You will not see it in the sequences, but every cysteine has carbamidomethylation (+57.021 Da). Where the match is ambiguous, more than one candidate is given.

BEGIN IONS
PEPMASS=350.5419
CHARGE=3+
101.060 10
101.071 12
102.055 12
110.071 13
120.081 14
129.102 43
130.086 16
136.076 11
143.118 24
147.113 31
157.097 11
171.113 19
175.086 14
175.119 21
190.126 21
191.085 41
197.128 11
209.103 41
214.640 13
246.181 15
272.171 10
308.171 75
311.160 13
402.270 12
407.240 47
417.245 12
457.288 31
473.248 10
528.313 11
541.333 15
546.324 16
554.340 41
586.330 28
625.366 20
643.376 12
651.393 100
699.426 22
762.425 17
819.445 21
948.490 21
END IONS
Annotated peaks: 147.113 = y1 +K, 246.181 = y2 +V, 402.270 = y4 +GV, 546.324 = y6 +GS, 643.376 = y7 +P, 209.103 = b2 +AH, 308.171 = b3 +V, 407.240 = b4 +V, 129.102 = y1-H2O, 130.086 = y1-NH3, 528.313 = y6-H2O, 625.366 = y7-H2O, 110.071 = immonium H
Assignment: AHVVPGSGVVK
Conf.: firm, 99%
PTMs: none | Theoretical neutral mass: 1048.6029 Da | Bond coverage: 7 of 10 | Stretches of unproven order: A1-H2, G6-S7, G8-V9

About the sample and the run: The sample was obtained from Homo sapiens. Digested with trypsin. Acquisition instrument: Q Exactive HF. The software merged each recognised isotope cluster into one peak at charge 1.